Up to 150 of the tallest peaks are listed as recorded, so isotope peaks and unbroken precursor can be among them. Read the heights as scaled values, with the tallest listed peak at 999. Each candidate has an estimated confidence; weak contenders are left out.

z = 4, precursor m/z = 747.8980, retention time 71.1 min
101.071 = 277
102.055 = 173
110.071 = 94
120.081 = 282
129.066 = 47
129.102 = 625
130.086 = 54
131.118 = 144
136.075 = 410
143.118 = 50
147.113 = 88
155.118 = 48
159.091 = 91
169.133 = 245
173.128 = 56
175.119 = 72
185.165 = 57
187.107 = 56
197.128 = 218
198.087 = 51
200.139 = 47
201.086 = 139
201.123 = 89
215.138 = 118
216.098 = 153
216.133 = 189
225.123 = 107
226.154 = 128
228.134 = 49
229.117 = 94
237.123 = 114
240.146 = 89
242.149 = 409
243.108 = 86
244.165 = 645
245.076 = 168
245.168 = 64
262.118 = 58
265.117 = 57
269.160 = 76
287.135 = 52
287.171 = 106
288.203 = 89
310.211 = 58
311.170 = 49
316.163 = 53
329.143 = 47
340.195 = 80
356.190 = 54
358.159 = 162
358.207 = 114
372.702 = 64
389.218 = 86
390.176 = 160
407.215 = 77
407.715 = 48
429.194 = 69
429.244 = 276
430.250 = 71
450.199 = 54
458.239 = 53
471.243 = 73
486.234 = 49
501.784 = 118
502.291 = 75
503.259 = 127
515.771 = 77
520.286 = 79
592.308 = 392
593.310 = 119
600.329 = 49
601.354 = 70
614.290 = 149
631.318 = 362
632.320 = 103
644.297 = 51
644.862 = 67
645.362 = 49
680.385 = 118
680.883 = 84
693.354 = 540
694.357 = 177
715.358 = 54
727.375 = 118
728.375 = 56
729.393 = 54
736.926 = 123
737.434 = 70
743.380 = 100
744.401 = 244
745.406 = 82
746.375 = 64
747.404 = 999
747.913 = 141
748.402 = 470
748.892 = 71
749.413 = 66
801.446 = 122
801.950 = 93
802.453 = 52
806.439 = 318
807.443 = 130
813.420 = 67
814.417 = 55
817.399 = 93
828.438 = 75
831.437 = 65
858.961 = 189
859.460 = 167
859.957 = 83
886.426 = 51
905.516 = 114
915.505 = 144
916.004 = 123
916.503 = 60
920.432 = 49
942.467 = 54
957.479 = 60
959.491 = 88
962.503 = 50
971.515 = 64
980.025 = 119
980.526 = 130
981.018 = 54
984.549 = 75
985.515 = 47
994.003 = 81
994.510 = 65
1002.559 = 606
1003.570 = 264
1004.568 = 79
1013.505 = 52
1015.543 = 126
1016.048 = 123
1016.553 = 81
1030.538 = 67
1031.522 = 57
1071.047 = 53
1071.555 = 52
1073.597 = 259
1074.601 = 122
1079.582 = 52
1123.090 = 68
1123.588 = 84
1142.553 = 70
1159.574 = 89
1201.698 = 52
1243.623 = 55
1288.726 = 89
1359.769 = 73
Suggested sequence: LQFNQLSQAELDELASKAPVLTYGQPK - 99%
Mass error: +0.8 ppm | Matched intensity: 78% | From protein: EF-hand domain-containing protein 1 (EFHC1, Q5JVL4) | Organism: Homo sapiens
Marked peaks:
- y1, 147.113
- y2, 244.165
- y4, 429.244
- y5, 592.308
- y6, 693.354
- y7, 806.439
- y8, 905.516
- y9, 1002.559
- y9 2+, 501.784
- y10, 1073.597
- y11, 1201.698
- y11 2+, 601.354
- y12, 1288.726
- y12 2+, 644.862
- y13, 1359.769
- y13 2+, 680.385
- y14 2+, 736.926
- y15 2+, 801.446
- y16 2+, 858.961
- y17 2+, 915.505
- y18 2+, 980.025
- y19 2+, 1015.543
- y20 2+, 1079.582
- y21 2+, 1123.090
- b2, 242.149
- b3, 389.218
- b4, 503.259
- b5, 631.318
- b6, 744.401
- b7, 831.437
- b8, 959.491
- b9, 1030.538
- b10, 1159.574
- b18 2+, 994.003
- y1-H2O, 129.102
- y1-NH3, 130.086
- y2-H2O, 226.154
- y9-H2O, 984.549
- y18-NH3 2+, 971.515
- y20-NH3 2+, 1071.047
- b2-NH3, 225.123
- b4-NH3, 486.234
- b5-NH3, 614.290
- b6-NH3, 727.375
- b7-H2O, 813.420
- b8-NH3, 942.467
- b9-NH3, 1013.505
- b10-NH3, 1142.553
- PV-CO internal, 169.133
- LS-CO internal, 173.128
- PV internal, 197.128
- SQ-H2O internal, 198.087
- KA internal, 200.139
- AE internal, 201.086
- LS internal, 201.123
- LT internal, 215.138
- SQ internal, 216.098
- SK internal, 216.133
- LD internal, 229.117
- TY-CO internal, 237.123
- NQ internal, 243.108
- DE internal, 245.076
- FN internal, 262.118
- TY internal, 265.117
- ASK-H2O internal, 269.160
- SQA internal, 287.135
- ASK internal, 287.171
- PVL internal, 310.211
- QAE internal, 329.143
- NQL internal, 356.190
- ELD internal, 358.159
- ASKA internal, 358.207
- QFN internal, 390.176
- AELD internal, 429.194
- TYGQ internal, 450.199
- LDEL internal, 471.243
- Imm-Q, 101.071
- Imm-E, 102.055
- Imm-F, 120.081
- Imm-Y, 136.075
- y2 isotope, 245.168
- y4 isotope, 430.250
- y5 isotope, 593.310
- b5 isotope, 632.320
- y12 2+ isotope, 645.362
- y13 2+ isotope, 680.883
- y6 isotope, 694.357
- b6-NH3 isotope, 728.375
- y14 2+ isotope, 737.434
- b6 isotope, 745.406
- y15 2+ isotope, 801.950
- y15 2+ 2nd isotope, 802.453
- y7 isotope, 807.443
- b7-H2O isotope, 814.417
- y16 2+ isotope, 859.460
- y16 2+ 2nd isotope, 859.957
- y17 2+ isotope, 916.004
- y17 2+ 2nd isotope, 916.503
- y18 2+ isotope, 980.526
- b18 2+ isotope, 994.510
- y9 isotope, 1003.570
- y9 2nd isotope, 1004.568
- y19 2+ isotope, 1016.048
- y19 2+ 2nd isotope, 1016.553
- y20-NH3 2+ isotope, 1071.555
- y10 isotope, 1074.601
- y21 2+ isotope, 1123.588

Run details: Organism of origin: Homo sapiens. The peptides result from digestion with trypsin. Frag. method: HCD.